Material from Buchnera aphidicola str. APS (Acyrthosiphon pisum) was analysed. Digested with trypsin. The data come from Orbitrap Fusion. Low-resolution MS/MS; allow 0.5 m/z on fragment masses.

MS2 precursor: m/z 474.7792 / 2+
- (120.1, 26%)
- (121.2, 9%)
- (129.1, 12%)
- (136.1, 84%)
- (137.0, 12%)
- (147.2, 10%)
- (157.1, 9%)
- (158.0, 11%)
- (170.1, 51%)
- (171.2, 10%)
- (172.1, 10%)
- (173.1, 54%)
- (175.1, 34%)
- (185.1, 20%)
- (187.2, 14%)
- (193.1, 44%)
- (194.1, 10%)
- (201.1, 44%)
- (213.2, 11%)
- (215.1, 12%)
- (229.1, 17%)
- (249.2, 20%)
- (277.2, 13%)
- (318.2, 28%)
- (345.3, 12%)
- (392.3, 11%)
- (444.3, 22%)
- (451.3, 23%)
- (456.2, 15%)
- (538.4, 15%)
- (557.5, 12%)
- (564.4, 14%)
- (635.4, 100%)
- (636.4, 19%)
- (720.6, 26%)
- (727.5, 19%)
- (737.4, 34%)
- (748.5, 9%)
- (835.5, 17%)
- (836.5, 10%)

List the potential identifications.
IDYIVIGR (confidence 0.99)

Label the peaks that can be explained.
136.1 = Imm-Y, 201.1 = a2, 175.1 = y1, 720.6 = y6, 444.3 = y4, 835.5 = y7, 229.1 = b2, 557.5 = y5, 345.3 = y3, 392.3 = b3, 836.5 = y7 isotope, 157.1 = y1-H2O

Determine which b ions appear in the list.
b2 and b3.